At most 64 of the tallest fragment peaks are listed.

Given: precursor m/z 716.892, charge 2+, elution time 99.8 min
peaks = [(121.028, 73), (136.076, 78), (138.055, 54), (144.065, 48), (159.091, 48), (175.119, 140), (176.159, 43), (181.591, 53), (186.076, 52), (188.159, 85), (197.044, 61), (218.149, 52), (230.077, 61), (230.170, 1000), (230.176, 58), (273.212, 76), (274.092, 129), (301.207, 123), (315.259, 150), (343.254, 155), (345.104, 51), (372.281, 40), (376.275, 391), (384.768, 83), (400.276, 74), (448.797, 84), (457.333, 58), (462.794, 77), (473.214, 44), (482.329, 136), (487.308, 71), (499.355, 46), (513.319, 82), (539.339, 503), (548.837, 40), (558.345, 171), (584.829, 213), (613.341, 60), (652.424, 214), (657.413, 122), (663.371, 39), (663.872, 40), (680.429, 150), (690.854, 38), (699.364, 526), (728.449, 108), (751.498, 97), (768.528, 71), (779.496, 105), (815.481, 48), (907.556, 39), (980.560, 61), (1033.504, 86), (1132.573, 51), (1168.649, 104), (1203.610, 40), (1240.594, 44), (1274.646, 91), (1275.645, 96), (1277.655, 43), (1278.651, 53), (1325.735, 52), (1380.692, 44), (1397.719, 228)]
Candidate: [+229.1629]-AVSAVASQWER
Match confidence: firm, 99%
PTMs: a TMT 6/10/11-plex tag on the N-terminus; Monoisotopic mass: 1431.7673 Da; Share of listed intensity explained: 30%; Neutral mass: 1431.769 Da; Cleavage: one end was not made by the enzyme
Ions assigned: immonium W = 159.091; y1 = 175.119; intact tag = 230.170; a1 = 273.212; b1 = 301.207; a2 = 372.281; b2 = 400.276; y3-NH3 = 473.214; b3 = 487.308; b4 = 558.345; b5 = 657.413; b6 = 728.449; b7 = 815.481; y9 = 1033.504; y10 = 1132.573

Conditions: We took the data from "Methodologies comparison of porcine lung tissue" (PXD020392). Source organism: Sus scrofa domesticus. Conditions of this sample: material: lung tissue; tmt mix: control and hydrogen sulfide inhalation lung samples; fraction: fraction 4. The digest was prepared with trypsin. Acquisition details: instrument Orbitrap Fusion Lumos, fragmentation HCD.